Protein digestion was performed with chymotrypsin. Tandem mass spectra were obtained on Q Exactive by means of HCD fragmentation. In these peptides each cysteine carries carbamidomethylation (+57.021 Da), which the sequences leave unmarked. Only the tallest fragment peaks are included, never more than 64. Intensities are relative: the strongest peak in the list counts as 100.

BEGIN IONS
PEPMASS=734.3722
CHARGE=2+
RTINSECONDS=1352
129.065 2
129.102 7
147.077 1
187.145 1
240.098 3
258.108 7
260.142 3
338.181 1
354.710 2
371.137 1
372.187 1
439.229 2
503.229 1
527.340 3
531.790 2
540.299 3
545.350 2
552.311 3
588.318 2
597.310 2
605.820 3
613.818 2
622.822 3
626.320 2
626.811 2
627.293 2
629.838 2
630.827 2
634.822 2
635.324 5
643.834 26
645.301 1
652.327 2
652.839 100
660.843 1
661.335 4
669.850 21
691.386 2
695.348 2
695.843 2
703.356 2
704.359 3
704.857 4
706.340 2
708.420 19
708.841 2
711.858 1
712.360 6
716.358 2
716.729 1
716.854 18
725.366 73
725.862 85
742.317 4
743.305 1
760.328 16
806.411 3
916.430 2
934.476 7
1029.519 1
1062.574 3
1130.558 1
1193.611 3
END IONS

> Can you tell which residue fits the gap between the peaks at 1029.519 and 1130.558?
The observed gap, 101.039, agrees with the residue mass of threonine (T), 101.048.

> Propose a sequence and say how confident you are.
EQMKQDRITRY
Probability: 99%
Other possibilities: nothing close

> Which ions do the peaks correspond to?
* 240.10 = b2-H2O
* 258.11 = b2
* 260.14 = int MK
* 338.18 = y2
* 354.71 = y5²⁺
* 371.14 = b3-H2O
* 372.19 = int KQD
* 439.23 = y3
* 503.23 = int MKQD
* 527.34 = int RITR
* 531.79 = y8-NH3²⁺
* 540.30 = y8²⁺
* 552.31 = y4
* 597.31 = y9-NH3²⁺
* 605.82 = y9²⁺
* 627.29 = b5-H2O
* 634.82 = b10-H2O²⁺
* 635.32 = b10-NH3²⁺
* 643.83 = b10²⁺
* 645.30 = b5
* 660.84 = y10-H2O²⁺
* 661.34 = y10-NH3²⁺
* 669.85 = y10²⁺
* 691.39 = y5-NH3
* 708.42 = y5
* 725.37 = parent-H2O²⁺
* 725.86 = parent-NH3²⁺
* 742.32 = b6-H2O
* 743.31 = b6-NH3
* 760.33 = b6
* 806.41 = y6-NH3
* 916.43 = b7
* 934.48 = y7-NH3
* 1029.52 = b8
* 1062.57 = y8-NH3
* 1130.56 = b9
* 1193.61 = y9-NH3